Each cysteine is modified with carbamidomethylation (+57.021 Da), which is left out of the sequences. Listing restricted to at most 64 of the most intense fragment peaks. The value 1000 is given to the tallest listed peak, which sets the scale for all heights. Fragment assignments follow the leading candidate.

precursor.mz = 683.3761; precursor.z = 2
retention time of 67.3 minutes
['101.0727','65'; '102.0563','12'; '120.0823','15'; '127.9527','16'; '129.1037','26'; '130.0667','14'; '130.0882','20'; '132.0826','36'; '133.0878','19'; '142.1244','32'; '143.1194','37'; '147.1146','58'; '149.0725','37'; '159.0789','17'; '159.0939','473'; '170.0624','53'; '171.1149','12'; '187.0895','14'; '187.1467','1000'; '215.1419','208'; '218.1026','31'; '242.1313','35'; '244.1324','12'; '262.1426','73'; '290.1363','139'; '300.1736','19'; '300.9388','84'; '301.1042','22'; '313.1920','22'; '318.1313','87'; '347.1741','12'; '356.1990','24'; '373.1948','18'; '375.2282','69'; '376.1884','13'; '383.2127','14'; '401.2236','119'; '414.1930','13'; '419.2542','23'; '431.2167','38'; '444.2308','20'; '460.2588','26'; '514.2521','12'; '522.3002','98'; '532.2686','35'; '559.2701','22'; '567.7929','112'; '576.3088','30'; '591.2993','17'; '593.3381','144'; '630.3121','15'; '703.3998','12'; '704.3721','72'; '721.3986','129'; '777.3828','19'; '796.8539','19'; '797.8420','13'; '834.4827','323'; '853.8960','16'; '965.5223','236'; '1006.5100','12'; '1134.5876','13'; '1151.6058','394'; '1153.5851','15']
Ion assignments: y1 +K at 147.1146; y2 +D at 262.1426; y3 +L at 375.2282; y4 +F at 522.3002; y5 +A at 593.3381; y6 +Q at 721.3986; y7 +L at 834.4827; y8 +M at 965.5223; y9 +W at 1151.6058; y9(2+) at 576.3088; b2 +TI at 215.1419; b3 +W at 401.2236; b4 +M at 532.2686; y1-H2O at 129.1037; y1-NH3 at 130.0882; y2-H2O at 244.1324; y6-NH3 at 704.3721; y9-NH3 at 1134.5876; y9-NH3(2+) at 567.7929; b3-H2O at 383.2127; b4-H2O at 514.2521; a2 at 187.1467; int WM-CO at 290.1363; int IW at 300.1736; int LQA at 313.1920; int WM at 318.1313; int QAF at 347.1741; int MLQ at 373.1948; int FLD at 376.1884; int IWM at 431.2167; int MLQA at 444.2308; int LQAF at 460.2588; immonium Q at 101.0727; immonium F at 120.0823; immonium W at 159.0939
Rank 1: TIWMLQAFLDK
Estimated probability: 99%
Intensity explained: 86%; Backbone bonds with an ion: 9 of 10; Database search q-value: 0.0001

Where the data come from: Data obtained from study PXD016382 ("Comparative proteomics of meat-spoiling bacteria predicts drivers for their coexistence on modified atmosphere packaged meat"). Proteolytic enzyme: trypsin. Tandem mass spectra were obtained on Q Exactive HF-X by means of HCD fragmentation.